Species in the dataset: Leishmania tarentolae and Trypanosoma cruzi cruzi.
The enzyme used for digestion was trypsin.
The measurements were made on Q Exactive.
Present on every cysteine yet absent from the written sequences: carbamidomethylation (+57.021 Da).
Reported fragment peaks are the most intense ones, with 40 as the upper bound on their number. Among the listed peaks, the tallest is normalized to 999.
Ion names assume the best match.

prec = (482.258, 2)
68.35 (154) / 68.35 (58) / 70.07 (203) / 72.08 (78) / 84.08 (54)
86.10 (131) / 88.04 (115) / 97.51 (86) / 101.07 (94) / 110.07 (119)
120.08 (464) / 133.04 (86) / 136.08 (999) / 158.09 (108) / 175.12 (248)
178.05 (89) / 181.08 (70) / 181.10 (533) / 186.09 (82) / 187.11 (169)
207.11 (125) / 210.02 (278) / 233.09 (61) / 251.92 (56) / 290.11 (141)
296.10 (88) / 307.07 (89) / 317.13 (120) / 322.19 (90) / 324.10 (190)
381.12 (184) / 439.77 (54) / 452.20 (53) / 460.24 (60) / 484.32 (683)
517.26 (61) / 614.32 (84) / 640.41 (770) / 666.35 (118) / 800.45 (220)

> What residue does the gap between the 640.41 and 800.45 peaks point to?
The gap amounts to 160.04; the matching residue is cysteine (C) with carbamidomethylation at residue mass 160.03.

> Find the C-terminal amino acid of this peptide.
R = arginine.

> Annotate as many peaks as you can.
Imm-P at 70.07, Imm-V at 72.08, Imm-L/I at 86.10, Imm-C(cam) at 133.04, Imm-Y at 136.08, y1-NH3 at 158.09, y1 at 175.12, a2 at 296.10, internal CGV at 317.13, b2 at 324.10, b3 at 381.12, y4 at 484.32, y6 at 640.41, y7 at 800.45

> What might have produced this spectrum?
YCGVPIVR
Reliability: 99%

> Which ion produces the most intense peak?
For m/z 136.08, the assignment is Imm-Y: the immonium ion of tyrosine.

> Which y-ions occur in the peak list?
y1, y4, y6 and y7.

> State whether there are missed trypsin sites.
No.

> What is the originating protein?
Pyruvate dehydrogenase (Lipoamide) kinase (ECC02_002827, A0A7J6YBG8, Trypanosoma cruzi), residues 241 to 248 (other genes whose proteins hold it: 3).